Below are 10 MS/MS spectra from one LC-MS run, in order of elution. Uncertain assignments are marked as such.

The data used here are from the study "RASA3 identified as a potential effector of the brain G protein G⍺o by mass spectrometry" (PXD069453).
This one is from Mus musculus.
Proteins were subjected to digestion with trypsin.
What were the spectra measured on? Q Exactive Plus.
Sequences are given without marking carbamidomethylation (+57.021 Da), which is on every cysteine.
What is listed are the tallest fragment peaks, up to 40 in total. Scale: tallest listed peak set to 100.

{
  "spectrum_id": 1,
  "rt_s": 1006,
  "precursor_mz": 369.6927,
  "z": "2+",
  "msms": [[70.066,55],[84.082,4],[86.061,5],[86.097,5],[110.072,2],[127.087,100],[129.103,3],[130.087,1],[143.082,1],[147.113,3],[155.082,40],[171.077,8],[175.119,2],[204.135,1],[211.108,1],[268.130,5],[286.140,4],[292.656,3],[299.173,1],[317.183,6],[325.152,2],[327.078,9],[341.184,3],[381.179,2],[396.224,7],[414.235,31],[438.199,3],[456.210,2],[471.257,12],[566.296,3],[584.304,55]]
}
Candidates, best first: unknown
Neutral mass: 737.371 Da

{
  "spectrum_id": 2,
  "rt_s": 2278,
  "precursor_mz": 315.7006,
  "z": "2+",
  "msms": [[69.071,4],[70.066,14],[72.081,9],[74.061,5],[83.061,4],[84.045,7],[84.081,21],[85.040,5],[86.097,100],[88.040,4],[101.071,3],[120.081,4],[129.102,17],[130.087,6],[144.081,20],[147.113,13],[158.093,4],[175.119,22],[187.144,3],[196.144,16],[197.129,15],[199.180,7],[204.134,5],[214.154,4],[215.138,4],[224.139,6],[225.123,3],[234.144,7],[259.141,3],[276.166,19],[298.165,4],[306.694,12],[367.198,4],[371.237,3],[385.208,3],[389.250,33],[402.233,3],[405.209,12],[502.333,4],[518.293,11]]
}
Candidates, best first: no reliable match
Neutral mass: 629.387 Da

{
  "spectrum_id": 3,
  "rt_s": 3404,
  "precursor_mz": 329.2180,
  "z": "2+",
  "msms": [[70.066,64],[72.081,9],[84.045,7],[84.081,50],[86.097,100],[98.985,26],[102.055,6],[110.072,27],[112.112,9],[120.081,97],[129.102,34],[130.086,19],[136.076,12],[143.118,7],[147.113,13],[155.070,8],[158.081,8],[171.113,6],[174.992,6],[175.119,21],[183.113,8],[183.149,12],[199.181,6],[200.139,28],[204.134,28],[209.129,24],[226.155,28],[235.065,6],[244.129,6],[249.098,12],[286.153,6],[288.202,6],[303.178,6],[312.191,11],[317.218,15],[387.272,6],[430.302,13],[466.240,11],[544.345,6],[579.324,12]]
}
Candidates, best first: no confident match
Neutral mass: 656.421 Da

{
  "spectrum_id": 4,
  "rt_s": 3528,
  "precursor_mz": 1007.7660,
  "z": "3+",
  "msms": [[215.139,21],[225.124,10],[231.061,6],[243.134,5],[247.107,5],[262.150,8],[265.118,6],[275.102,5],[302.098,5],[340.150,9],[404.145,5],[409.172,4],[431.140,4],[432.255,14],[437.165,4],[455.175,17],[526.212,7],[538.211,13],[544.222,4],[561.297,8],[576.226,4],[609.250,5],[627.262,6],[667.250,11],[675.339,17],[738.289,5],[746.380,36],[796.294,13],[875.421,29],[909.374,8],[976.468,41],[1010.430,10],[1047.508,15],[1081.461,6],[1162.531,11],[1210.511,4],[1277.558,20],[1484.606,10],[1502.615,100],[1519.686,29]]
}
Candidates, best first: not identified
Neutral mass: 3020.276 Da

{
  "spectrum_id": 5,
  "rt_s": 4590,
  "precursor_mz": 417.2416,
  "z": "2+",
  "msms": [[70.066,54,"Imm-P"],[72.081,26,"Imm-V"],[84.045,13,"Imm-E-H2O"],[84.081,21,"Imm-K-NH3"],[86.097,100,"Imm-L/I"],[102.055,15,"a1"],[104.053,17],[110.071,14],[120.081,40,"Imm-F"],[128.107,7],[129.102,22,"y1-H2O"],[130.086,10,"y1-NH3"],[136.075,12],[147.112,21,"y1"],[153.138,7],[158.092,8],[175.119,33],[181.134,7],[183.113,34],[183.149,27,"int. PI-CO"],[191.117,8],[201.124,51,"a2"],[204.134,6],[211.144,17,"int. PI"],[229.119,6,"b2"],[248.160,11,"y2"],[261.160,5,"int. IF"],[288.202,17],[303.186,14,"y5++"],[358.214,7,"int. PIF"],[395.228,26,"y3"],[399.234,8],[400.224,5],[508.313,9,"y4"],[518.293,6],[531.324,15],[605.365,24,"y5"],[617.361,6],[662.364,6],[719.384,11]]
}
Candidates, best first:
1) EVPIFTK (good)
Share of listed intensity explained: 69% | Protein's organism: Mus musculus | Neutral mass: 832.469 Da

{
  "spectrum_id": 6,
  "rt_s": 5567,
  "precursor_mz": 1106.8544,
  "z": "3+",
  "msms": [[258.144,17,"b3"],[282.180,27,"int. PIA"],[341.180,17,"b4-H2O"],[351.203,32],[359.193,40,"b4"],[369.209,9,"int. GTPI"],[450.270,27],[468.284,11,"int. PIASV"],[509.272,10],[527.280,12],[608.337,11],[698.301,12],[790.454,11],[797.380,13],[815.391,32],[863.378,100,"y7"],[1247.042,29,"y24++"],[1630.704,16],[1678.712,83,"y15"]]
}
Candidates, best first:
1) TVGTPIASVPGSTNTGTVPGSEKDSDPMETEEK (tentative)
Neutral mass: 3317.541 Da

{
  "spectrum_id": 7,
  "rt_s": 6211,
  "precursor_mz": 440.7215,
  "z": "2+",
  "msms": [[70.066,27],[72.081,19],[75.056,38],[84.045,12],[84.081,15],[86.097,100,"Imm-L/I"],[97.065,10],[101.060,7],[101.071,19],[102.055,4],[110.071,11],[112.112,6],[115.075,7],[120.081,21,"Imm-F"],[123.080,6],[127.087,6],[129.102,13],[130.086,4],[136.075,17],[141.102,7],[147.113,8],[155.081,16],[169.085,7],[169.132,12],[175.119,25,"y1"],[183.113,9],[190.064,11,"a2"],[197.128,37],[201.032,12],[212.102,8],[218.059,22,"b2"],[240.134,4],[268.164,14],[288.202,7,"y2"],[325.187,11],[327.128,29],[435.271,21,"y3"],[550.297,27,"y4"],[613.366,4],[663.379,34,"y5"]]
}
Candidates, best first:
1) GCLDFLR (good)
Share of listed intensity explained: 40% | Neutral mass: 879.428 Da

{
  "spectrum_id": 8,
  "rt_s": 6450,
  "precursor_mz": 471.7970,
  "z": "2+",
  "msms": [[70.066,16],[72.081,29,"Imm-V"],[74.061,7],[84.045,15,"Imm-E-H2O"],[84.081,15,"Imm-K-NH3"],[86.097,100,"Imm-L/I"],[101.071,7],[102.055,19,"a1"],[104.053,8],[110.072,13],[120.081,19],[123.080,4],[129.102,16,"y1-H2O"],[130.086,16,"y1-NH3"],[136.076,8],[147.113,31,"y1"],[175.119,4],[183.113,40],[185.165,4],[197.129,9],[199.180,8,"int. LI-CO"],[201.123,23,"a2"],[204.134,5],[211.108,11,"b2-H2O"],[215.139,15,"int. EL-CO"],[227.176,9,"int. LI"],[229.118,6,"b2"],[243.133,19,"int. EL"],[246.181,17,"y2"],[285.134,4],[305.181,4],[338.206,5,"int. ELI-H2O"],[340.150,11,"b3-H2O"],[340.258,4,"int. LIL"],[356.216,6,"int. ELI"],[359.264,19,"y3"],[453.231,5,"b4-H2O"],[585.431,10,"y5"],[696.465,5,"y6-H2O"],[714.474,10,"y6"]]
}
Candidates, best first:
1) EVELILVK (good)
Share of listed intensity explained: 74% | Protein's organism: Mus musculus | Neutral mass: 941.579 Da

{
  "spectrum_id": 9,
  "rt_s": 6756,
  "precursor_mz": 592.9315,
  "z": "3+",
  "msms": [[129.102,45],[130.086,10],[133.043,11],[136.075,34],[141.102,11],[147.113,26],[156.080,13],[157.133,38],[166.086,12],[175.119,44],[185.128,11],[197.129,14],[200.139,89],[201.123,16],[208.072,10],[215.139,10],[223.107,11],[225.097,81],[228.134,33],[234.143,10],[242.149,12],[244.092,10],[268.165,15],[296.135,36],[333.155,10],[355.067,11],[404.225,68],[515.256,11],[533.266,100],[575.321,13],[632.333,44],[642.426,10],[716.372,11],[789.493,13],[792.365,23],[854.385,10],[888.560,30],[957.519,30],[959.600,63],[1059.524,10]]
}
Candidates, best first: none found
Neutral mass: 1775.773 Da

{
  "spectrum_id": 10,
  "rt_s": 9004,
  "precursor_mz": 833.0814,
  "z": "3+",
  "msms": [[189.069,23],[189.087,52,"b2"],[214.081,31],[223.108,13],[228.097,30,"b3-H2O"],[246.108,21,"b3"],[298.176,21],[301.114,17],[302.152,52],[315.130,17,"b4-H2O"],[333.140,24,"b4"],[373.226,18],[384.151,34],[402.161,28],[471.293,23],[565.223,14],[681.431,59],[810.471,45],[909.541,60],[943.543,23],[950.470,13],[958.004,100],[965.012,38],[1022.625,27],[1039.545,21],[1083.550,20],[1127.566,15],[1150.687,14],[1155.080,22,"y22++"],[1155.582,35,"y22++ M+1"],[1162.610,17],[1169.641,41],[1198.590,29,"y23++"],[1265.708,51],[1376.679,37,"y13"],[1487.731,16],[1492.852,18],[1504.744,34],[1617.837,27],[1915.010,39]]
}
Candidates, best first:
1) TSGSASTLLM[+15.9949]RDTASGVISVPQM[+15.9949]R (speculative)
Neutral mass: 2496.222 Da